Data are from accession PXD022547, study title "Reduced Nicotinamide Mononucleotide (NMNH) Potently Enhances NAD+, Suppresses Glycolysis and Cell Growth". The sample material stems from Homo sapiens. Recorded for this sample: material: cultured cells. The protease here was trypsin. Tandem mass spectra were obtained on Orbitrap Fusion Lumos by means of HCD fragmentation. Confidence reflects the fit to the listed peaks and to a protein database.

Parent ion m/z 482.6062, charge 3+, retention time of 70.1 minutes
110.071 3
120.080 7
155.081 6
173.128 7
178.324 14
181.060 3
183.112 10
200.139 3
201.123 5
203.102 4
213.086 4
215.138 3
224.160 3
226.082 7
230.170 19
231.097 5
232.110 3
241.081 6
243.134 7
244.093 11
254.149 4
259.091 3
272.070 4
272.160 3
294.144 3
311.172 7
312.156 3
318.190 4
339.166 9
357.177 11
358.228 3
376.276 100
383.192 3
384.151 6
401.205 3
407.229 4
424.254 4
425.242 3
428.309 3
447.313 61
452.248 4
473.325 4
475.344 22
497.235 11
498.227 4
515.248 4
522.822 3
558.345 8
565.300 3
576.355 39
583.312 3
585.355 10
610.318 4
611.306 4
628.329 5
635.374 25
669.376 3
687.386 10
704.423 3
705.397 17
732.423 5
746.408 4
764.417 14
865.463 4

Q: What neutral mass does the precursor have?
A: 1444.797 Da; that is (m/z − 1.00728) times 3.

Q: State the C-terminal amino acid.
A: Lysine [K].

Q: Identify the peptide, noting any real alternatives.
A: ENLISALEEAK(tmt)
Match confidence: 0.99
Not ruled out: none found

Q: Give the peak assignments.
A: {"376.28": "y1", "447.31": "y2", "224.16": "y2^2", "576.36": "y3", "705.40": "y4", "244.09": "b2", "357.18": "b3", "628.33": "b6", "558.35": "y3-18", "687.39": "y4-18", "226.08": "b2-18", "339.17": "b3-18", "452.25": "b4-18", "610.32": "b6-18", "611.31": "b6-17", "173.13": "internal IS-28", "183.11": "internal IS-18", "201.12": "internal IS", "215.14": "internal LE-28", "231.10": "internal EE-28", "241.08": "internal EE-18", "243.13": "internal LE", "254.15": "internal ISA-18", "259.09": "internal EE", "272.16": "internal ISA", "401.21": "internal SALE", "230.17": "intact tag"}

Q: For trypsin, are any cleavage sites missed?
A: No, none.

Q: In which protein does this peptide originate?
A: Trifunctional purine biosynthetic protein adenosine-3 (GART, P22102), residues 394 to 404.